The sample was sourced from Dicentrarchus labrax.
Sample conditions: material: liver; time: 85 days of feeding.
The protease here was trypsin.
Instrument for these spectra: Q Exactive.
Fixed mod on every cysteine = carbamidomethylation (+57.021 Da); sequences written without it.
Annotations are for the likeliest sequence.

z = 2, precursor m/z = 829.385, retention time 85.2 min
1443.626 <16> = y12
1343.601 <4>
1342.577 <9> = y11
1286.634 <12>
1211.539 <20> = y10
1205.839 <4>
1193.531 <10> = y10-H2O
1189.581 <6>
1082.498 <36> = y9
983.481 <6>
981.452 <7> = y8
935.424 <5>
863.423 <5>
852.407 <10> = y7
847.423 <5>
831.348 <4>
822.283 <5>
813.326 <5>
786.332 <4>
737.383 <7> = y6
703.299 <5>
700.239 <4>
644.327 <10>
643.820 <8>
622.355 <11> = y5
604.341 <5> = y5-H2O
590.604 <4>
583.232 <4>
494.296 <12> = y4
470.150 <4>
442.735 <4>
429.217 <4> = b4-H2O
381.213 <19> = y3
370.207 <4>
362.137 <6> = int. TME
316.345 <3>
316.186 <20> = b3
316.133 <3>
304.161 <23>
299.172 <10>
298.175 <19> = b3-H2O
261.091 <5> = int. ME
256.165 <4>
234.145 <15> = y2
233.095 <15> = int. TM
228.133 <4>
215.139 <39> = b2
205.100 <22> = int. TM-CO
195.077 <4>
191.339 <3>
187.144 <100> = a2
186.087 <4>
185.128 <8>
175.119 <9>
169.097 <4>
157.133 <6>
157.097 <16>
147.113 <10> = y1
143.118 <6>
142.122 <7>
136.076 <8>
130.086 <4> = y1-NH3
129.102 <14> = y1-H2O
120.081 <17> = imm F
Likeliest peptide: TITMETEDDQLFSK (secure, 99%)
Modified residues: none
Monoisotopic mass: 1656.7553 Da
Share of listed intensity explained: 66%
Cleavages seen: 12 of 13
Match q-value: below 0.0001
Neutral mass: 1656.755 Da